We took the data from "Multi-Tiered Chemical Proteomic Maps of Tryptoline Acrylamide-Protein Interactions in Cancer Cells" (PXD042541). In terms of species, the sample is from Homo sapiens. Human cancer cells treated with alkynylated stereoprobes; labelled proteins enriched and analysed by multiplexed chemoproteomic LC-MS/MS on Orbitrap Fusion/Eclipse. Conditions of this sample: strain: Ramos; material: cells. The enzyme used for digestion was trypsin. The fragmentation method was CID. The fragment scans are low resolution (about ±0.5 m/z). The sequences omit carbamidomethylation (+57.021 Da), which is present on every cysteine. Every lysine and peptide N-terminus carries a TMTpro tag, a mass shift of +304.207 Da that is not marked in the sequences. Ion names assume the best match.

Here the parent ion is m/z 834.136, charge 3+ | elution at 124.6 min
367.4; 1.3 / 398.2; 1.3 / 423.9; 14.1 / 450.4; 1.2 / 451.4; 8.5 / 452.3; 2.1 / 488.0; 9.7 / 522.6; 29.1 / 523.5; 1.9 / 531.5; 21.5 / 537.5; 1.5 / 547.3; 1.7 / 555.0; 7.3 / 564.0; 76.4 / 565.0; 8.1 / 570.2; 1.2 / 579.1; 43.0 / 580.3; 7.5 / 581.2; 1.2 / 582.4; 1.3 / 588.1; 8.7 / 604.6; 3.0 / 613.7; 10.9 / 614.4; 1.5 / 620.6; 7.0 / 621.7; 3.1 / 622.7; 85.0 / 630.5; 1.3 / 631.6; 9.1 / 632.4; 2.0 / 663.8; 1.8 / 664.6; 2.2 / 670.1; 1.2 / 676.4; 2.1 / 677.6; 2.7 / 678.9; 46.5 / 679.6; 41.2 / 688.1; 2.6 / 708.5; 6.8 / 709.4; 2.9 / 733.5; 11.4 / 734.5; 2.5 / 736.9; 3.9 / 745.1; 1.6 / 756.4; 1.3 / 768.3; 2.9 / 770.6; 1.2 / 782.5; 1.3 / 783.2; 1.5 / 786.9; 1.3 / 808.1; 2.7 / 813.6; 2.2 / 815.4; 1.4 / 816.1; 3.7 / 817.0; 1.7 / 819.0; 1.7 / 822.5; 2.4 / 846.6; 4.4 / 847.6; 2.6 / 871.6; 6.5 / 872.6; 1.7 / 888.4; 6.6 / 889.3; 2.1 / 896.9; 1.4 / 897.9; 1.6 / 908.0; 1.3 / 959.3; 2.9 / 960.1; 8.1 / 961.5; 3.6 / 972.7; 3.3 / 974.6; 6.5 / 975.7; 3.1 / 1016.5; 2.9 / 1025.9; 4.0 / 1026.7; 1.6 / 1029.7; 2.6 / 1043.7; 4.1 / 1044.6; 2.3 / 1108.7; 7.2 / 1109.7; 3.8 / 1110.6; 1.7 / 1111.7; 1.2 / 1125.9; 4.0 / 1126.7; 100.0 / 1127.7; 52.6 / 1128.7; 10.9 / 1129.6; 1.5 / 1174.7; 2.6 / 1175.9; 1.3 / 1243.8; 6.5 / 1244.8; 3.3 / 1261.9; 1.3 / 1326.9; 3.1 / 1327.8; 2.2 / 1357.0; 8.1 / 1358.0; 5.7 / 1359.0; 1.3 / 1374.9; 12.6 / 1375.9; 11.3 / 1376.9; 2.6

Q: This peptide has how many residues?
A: A total of 17 residues.

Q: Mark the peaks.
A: 451.4 -> y(1)+, 708.5 -> y(3)+, 871.6 -> y(4)+, 972.7 -> y(5)+, 1029.7 -> y(6)+, 1126.7 -> y(7)+, 564.0 -> y(7)++, 620.6 -> y(8)++, 1326.9 -> y(9)+, 604.6 -> b(3)+, 733.5 -> b(4)+, 846.6 -> b(5)+, 423.9 -> b(5)++, 974.6 -> b(6)+, 488.0 -> b(6)++, 531.5 -> b(7)++, 1174.7 -> b(8)+, 588.1 -> b(8)++, 631.6 -> b(9)++, 1374.9 -> b(10)+, 688.1 -> b(10)++, 1108.7 -> y(7)-H2O+, 1043.7 -> b(7)-H2O+, 579.1 -> b(8)-H2O++, 1243.8 -> b(9)-H2O+, 622.7 -> b(9)-H2O++, 678.9 -> b(10)-H2O++, 452.3 -> y(1)+ isotope, 709.4 -> y(3)+ isotope, 734.5 -> b(4)+ isotope, 847.6 -> b(5)+ isotope, 872.6 -> y(4)+ isotope, 1127.7 -> y(7)+ isotope, 1175.9 -> b(8)+ isotope, 1327.8 -> y(9)+ isotope, 1375.9 -> b(10)+ isotope

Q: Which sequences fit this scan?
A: DLAELQSLSIPGTYQEK, 99%

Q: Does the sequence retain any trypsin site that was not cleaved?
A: No missed sites.

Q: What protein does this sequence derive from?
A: Centrosomal protein of 72 kDa (CEP72, Q9P209), residues 26 to 42.

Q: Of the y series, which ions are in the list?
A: y1, y3, y4, y5, y6, y7, y8 and y9.